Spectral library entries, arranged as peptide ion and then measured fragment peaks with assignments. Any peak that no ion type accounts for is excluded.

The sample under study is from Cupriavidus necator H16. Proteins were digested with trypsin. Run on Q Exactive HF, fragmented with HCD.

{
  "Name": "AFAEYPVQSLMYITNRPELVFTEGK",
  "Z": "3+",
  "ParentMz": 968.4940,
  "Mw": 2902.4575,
  "ms2": [
  {"mass": 201.087, "abundance": 18, "label": "internal AE"},
  {"mass": 204.134, "abundance": 7, "label": "y2"},
  {"mass": 215.139, "abundance": 4, "label": "internal IT"},
  {"mass": 219.113, "abundance": 33, "label": "b2"},
  {"mass": 243.134, "abundance": 10, "label": "internal EL"},
  {"mass": 249.124, "abundance": 4, "label": "internal FT"},
  {"mass": 290.150, "abundance": 23, "label": "b3"},
  {"mass": 315.166, "abundance": 3, "label": "y3-H2O"},
  {"mass": 325.187, "abundance": 11, "label": "internal PVQ"},
  {"mass": 333.177, "abundance": 5, "label": "y3"},
  {"mass": 348.155, "abundance": 8, "label": "internal FAE"},
  {"mass": 364.150, "abundance": 13, "label": "internal AEY"},
  {"mass": 391.198, "abundance": 10, "label": "a4"},
  {"mass": 408.192, "abundance": 4, "label": "internal LMY"},
  {"mass": 412.219, "abundance": 4, "label": "internal PVQS"},
  {"mass": 419.192, "abundance": 21, "label": "b4"},
  {"mass": 434.225, "abundance": 8, "label": "y4"},
  {"mass": 435.187, "abundance": 5, "label": "internal FTEG"},
  {"mass": 554.260, "abundance": 9, "label": "a5"},
  {"mass": 581.292, "abundance": 10, "label": "y5"},
  {"mass": 582.253, "abundance": 4, "label": "b5"},
  {"mass": 656.345, "abundance": 4, "label": "internal PVQSLM"},
  {"mass": 833.946, "abundance": 4, "label": "y14++"},
  {"mass": 899.467, "abundance": 6, "label": "y15++"},
  {"mass": 956.007, "abundance": 4, "label": "y16++"},
  {"mass": 999.522, "abundance": 15, "label": "y17++"},
  {"mass": 1019.545, "abundance": 5, "label": "y9"},
  {"mass": 1055.042, "abundance": 6, "label": "y18-NH3++"},
  {"mass": 1063.552, "abundance": 17, "label": "y18++"},
  {"mass": 1113.087, "abundance": 7, "label": "y19++"},
  {"mass": 1152.606, "abundance": 4, "label": "y20-H2O++"},
  {"mass": 1153.106, "abundance": 7, "label": "y20-H2O++ iso1"},
  {"mass": 1161.613, "abundance": 100, "label": "y20++"},
  {"mass": 1243.144, "abundance": 24, "label": "y21++"},
  {"mass": 1289.688, "abundance": 4, "label": "y11"},
  {"mass": 1307.668, "abundance": 7, "label": "y22++"},
  {"mass": 1343.185, "abundance": 8, "label": "y23++"},
  {"mass": 1390.737, "abundance": 10, "label": "y12"},
  {"mass": 1503.818, "abundance": 7, "label": "y13"},
  {"mass": 1666.880, "abundance": 8, "label": "y14"},
  {"mass": 1797.923, "abundance": 8, "label": "y15"},
  {"mass": 1998.045, "abundance": 3, "label": "y17"}
]
}
Confidence: 99%

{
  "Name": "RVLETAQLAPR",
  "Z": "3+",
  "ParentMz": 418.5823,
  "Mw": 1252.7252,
  "ms2": [
  {"mass": 101.071, "abundance": 32, "label": "imm Q"},
  {"mass": 102.055, "abundance": 23, "label": "imm E"},
  {"mass": 112.087, "abundance": 5, "label": "imm R-NH3"},
  {"mass": 120.081, "abundance": 36, "label": "b2-NH3++"},
  {"mass": 145.097, "abundance": 5, "label": "internal TA-CO"},
  {"mass": 155.081, "abundance": 4, "label": "internal TA-H2O"},
  {"mass": 157.108, "abundance": 4, "label": "y1-H2O"},
  {"mass": 158.092, "abundance": 5, "label": "y1-NH3"},
  {"mass": 173.092, "abundance": 7, "label": "internal TA"},
  {"mass": 175.119, "abundance": 43, "label": "y1"},
  {"mass": 200.103, "abundance": 9, "label": "internal AQ"},
  {"mass": 255.145, "abundance": 27, "label": "y2-NH3"},
  {"mass": 256.176, "abundance": 7, "label": "b2"},
  {"mass": 272.172, "abundance": 44, "label": "y2"},
  {"mass": 291.174, "abundance": 19, "label": "b5-H2O++"},
  {"mass": 300.179, "abundance": 4, "label": "b5++"},
  {"mass": 326.182, "abundance": 4, "label": "y3-NH3"},
  {"mass": 326.693, "abundance": 10, "label": "b6-H2O++"},
  {"mass": 341.266, "abundance": 4, "label": "a3"},
  {"mass": 343.209, "abundance": 63, "label": "y3"},
  {"mass": 369.261, "abundance": 24, "label": "b3"},
  {"mass": 456.293, "abundance": 100, "label": "y4"},
  {"mass": 470.308, "abundance": 5, "label": "a4"},
  {"mass": 498.304, "abundance": 44, "label": "b4"},
  {"mass": 567.325, "abundance": 41, "label": "y5-NH3"},
  {"mass": 571.360, "abundance": 10, "label": "a5"},
  {"mass": 581.341, "abundance": 55, "label": "b5-H2O"},
  {"mass": 584.351, "abundance": 62, "label": "y5"},
  {"mass": 599.352, "abundance": 53, "label": "b5"},
  {"mass": 638.361, "abundance": 5, "label": "y6-NH3"},
  {"mass": 642.394, "abundance": 20, "label": "a6"},
  {"mass": 652.377, "abundance": 5, "label": "b6-H2O"},
  {"mass": 655.392, "abundance": 8, "label": "y6"},
  {"mass": 670.388, "abundance": 41, "label": "b6"},
  {"mass": 770.453, "abundance": 8, "label": "a7"},
  {"mass": 798.448, "abundance": 33, "label": "b7"}
]
}
Confidence: 99%